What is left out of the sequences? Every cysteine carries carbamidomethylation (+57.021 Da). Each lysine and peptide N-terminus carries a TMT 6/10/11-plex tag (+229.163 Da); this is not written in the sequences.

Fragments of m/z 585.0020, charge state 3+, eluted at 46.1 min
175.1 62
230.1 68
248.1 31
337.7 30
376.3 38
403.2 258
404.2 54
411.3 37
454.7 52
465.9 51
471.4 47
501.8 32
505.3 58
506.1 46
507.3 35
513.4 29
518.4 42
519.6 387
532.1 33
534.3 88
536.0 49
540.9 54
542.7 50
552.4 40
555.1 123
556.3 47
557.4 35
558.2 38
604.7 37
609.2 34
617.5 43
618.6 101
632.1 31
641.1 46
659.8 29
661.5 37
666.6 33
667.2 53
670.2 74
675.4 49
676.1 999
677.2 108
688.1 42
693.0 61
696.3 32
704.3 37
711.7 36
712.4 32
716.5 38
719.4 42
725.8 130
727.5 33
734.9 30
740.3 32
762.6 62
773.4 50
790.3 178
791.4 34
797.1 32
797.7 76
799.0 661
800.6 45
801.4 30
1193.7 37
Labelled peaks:
175.1 y1
403.2 y3
617.5 y5
519.6 b5 2+
618.6 b7 2+
676.1 b8 2+
725.8 b9 2+
790.3 b10 2+
404.2 y3 13C
Proposed peptides:
#1 SKFSEVVDVER (very high, 99%)
Elemental formula: C72[13C]8H131N17[15N]2O24
Theoretical neutral mass: 1751.9823 Da
Error: +1.0 ppm
Matched intensity: 41%
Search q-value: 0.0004
Protein match: Protein translocase subunit SecA (PCAL00307_LOCUS9786, A0A7S4E7C7)
Protein's organism: Pelagomonas calceolata
Precursor neutral mass: 1751.984 Da

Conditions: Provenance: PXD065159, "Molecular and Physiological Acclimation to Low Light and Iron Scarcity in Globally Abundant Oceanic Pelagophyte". Species: Pelagomonas calceolata. Sample details: strain: CCMP1756; material: cells; medium: Aquil synthetic seawater; mixed conditions: iron replete, deplete and resupply at high and low light, day and night, plus pooled reference; fraction: 9. Protein cleavage by trypsin. How were the spectra acquired? On LTQ Orbitrap Velos, using CID. The fragment scans are low resolution (about ±0.5 m/z).